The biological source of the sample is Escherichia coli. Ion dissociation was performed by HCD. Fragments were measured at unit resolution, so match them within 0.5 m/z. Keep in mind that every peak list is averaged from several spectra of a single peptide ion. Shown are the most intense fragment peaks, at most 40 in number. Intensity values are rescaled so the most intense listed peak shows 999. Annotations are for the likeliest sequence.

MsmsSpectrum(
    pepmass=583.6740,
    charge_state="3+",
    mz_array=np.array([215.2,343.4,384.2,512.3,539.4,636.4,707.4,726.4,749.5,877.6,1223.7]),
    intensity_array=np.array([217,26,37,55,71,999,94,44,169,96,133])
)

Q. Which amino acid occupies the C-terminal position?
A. Lysine, i.e. K.

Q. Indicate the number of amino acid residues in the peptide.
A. 15 residues long.

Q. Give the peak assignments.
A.
539.4,y4
636.4,y5 +P
749.5,y6 +I
877.6,y7 +Q
1223.7,y10 +AQF
215.2,b2 +TI
707.4,b7-H2O

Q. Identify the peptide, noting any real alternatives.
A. TITPIAQFQIPC(+57.02)L(+6.02)IK
Confidence in the match: confident, 99%
Lower-ranked matches: none found

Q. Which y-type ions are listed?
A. y4, y5, y6, y7 and y10.